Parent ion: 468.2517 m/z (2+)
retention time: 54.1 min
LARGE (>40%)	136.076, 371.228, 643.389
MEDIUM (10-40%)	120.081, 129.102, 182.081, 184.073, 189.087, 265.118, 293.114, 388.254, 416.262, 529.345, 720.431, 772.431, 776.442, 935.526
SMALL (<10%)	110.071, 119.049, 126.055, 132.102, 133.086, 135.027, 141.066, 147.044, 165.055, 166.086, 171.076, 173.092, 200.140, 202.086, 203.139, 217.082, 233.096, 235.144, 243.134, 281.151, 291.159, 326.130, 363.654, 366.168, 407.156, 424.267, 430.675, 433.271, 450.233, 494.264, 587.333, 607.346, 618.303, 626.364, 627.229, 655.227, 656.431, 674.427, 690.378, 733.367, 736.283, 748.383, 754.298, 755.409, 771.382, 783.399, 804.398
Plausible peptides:
- YENLGRAL, probability 99%
PTMs: none; Share of listed intensity explained: 42%; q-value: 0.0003; Species: Homo sapiens; Residues the ladder does not order: G5-R6
Ions assigned: {"y1": 132.102, "y2": 203.139, "y4": 416.262, "y5": 529.345, "y6": 643.389, "y7": 772.431, "b2": 293.114, "b3": 407.156, "b6": 733.367, "b7": 804.398, "y6-NH3": 626.364, "y7-NH3": 755.409, "a2": 265.118, "immonium Y": 136.076}

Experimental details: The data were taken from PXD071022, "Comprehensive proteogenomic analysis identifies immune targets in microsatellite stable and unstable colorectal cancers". In terms of species, the sample is from Homo sapiens. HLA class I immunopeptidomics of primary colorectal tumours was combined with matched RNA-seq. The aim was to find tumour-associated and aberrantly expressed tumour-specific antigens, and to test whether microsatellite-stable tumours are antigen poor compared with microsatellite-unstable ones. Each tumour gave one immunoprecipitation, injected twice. The sample: material: primary tumor tissue (large intestine); clinical group: colorectal adenocarcinoma; extract: HLA class I peptides (W6/32 immunoprecipitation). Digestion enzyme: none used. Measurements were performed with Orbitrap Ascend as the instrument.